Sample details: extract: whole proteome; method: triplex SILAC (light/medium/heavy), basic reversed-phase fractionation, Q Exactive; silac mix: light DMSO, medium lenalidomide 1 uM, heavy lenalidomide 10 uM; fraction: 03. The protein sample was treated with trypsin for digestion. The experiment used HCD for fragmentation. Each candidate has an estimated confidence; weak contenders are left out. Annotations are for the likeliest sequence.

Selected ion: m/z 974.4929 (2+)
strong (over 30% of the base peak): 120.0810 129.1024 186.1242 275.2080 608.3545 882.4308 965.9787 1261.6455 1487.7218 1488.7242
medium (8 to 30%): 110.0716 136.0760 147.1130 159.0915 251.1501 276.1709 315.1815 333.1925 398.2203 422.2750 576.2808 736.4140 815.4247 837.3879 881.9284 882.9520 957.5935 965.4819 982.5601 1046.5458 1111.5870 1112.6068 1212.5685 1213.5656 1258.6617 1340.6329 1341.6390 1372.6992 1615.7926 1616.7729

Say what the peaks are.
y_1 +K = 147.1130 | y_2 +K = 275.2080 | y_3 +F = 422.2750 | y_4 +W = 608.3545 | y_5 +Q = 736.4140 | y_7 +FV = 982.5601 | y_8 +E = 1111.5870 | y_9 +F = 1258.6617 | y_10 +N = 1372.6992 | y_11 +D = 1487.7218 | y_12 +Q = 1615.7926 | y_13 2+ +F = 881.9284 | b_2 +GK = 186.1242 | b_3 +F = 333.1925 | b_5 +QD = 576.2808 | b_7 +NF = 837.3879 | b_10 +EFV = 1212.5685 | b_11 +Q = 1340.6329 | y_1-H2O = 129.1024 | b_3-H2O = 315.1815 | prec-H2O 2+ = 965.4819 | prec-NH3 2+ = 965.9787 | int. KF = 276.1709 | imm(F) = 120.0810 | imm(W) = 159.0915 | y_13 2+ M+1 = 882.4308 | b_10 M+1 = 1213.5656 | b_11 M+1 = 1341.6390 | y_11 M+1 = 1488.7242

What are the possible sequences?
GKFQDNFEFVQWFKK [0.99]